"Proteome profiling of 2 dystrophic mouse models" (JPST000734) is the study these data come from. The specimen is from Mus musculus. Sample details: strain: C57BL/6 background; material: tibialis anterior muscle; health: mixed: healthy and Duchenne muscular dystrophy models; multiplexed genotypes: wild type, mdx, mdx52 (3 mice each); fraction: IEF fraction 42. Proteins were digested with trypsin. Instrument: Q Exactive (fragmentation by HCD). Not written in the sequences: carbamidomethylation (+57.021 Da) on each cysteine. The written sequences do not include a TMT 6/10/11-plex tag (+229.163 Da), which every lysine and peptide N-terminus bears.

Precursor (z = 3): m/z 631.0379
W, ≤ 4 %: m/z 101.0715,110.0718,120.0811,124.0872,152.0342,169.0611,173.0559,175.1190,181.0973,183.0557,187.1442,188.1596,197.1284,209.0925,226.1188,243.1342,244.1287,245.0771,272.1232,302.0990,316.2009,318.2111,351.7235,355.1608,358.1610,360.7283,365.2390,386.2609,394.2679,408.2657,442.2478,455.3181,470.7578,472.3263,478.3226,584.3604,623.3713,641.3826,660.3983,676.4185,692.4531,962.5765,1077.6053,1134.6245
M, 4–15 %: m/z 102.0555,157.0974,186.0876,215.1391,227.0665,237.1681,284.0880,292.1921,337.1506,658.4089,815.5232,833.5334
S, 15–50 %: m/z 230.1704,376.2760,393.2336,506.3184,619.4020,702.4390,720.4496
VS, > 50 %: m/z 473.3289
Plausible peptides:
1. YILTIEN(+0.98)GVGQPK (0.99)
Modifications: deamidation on N7
Chemical formula: C81[13C]8H145N17[15N]2O25
Monoisotopic mass: 1890.0868 Da
Backbone bonds with an ion: 11 of 12
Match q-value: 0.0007
Neutral mass: 1890.092 Da
Order not fixed by the main ion series: G10-Q11
Matched peaks: 473.3289 = y2 | 230.1704 = intact tag | 376.2760 = y1 | 720.4496 = b4 | 702.4390 = b4-H2O | 619.4020 = b3 | 393.2336 = b1 | 506.3184 = b2 | 237.1681 = y2^2+ | 658.4089 = y4 | 227.0665 = internal EN(+0.98)-H2O | 833.5334 = b5 | 186.0876 = internal GQ | 815.5232 = b5-H2O | 157.0974 = internal GV | 284.0880 = internal EN(+0.98)G-H2O | 102.0555 = immonium E | 215.1391 = internal LT | 226.1188 = internal QP | 365.2390 = a1 | 584.3604 = y3-NH3 | 187.1442 = internal LT-CO | 641.3826 = y4-NH3 | 243.1342 = internal IE | 1134.6245 = b8 | 478.3226 = a2 | 173.0559 = internal N(+0.98)G | 101.0715 = immonium Q | 358.1610 = internal IEN(+0.98) | 962.5765 = b6 | 302.0990 = internal EN(+0.98)G | 1077.6053 = b7 | 245.0771 = internal EN(+0.98) | 197.1284 = internal LT-H2O | 455.3181 = y2-H2O | 272.1232 = internal N(+0.98)GV | 692.4531 = a4